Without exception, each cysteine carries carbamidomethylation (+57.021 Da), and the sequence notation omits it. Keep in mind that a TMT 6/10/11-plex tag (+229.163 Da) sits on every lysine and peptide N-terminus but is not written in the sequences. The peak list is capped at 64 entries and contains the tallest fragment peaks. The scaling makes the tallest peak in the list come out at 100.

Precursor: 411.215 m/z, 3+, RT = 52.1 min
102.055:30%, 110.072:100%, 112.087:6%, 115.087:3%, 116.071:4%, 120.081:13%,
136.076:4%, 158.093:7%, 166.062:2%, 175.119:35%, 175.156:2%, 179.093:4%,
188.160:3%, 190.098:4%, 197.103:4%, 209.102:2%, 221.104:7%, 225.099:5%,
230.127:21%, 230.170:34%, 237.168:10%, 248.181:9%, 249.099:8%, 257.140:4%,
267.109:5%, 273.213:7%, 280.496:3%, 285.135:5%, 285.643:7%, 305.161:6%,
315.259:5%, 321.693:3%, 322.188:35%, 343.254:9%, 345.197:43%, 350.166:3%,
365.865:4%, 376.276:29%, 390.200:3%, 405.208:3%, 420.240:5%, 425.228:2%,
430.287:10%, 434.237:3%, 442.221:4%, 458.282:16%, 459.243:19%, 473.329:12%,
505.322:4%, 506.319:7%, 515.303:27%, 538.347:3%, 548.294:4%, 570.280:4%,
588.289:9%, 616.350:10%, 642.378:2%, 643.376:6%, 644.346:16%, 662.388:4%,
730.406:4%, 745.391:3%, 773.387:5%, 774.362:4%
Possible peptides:
1. DLGEEHFR (0.99)
Modifications: only the fixed ones
Backbone bonds with an ion: 7 of 7
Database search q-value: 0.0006
Species: Felis catus
Measured neutral mass: 1230.623 Da
Order not shown by the fragments: none
Peak annotations: 110.07 is imm. H, 345.20 is b1, 322.19 is y2, 175.12 is y1, 230.17 is cleaved tag, 102.06 is imm. E, 515.30 is b3, 230.13 is y3++, 459.24 is y3, 458.28 is b2, 644.35 is b4, 120.08 is imm. F, 616.35 is a4, 430.29 is a2, 588.29 is y4, 249.10 is int(EH-H2O), 285.64 is y4-H2O++, 158.09 is y1-NH3, 305.16 is y2-NH3, 112.09 is imm. R-NH3, 285.14 is int(HF), 773.39 is b5, 267.11 is int(EH), 257.14 is int(HF-CO), 570.28 is y4-H2O, 442.22 is y3-NH3, 745.39 is a5, 350.17 is y5-H2O++, 405.21 is parent-H2O+++

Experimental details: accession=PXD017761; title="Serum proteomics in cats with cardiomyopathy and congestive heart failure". The biological material was derived from Felis catus. The study looks for serum protein biomarkers of feline primary cardiomyopathy with congestive heart failure. Serum from cats with cardiomyopathy and congestive heart failure, cats with asymptomatic cardiomyopathy and healthy cats was compared by TMT-based quantitative proteomics. Each run is a TMT sixplex pool of five samples plus a pooled internal standard. Sample conditions: material: serum. Protein digestion was performed with trypsin. MS/MS acquired on Q Exactive.